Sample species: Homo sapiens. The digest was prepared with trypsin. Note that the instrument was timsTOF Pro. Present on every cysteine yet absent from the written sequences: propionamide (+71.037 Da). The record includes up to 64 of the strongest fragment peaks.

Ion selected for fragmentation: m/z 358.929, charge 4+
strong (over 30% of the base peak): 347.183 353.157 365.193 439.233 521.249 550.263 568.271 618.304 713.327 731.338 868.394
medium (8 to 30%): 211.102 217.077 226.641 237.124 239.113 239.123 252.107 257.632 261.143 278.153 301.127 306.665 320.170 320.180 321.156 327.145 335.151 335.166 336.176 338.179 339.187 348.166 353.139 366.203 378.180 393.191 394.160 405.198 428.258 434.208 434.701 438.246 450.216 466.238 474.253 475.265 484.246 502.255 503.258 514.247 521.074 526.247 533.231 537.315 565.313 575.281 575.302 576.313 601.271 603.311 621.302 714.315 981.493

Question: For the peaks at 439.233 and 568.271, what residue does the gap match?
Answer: The match is glutamate (E): gap 129.038, residue mass 129.043.

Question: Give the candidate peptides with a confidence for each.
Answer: VTHNIHYETYR
Match confidence: near certain

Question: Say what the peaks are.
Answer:
m/z 320.170: b3-H2O+
m/z 321.156: y2-NH3+
m/z 338.179: b3+
m/z 353.157: internal THN
m/z 365.193: internal HNI
m/z 394.160: internal YET
m/z 434.208: b4-H2O+
m/z 434.701: y6++
m/z 439.233: y3+
m/z 466.238: internal THNI
m/z 502.255: internal HNIH
m/z 537.315: a5+
m/z 550.263: y4-H2O+
m/z 565.313: b5+
m/z 568.271: y4+
m/z 713.327: y5-H2O+
m/z 714.315: y5-NH3+
m/z 731.338: y5+
m/z 868.394: y6+
m/z 981.493: y7+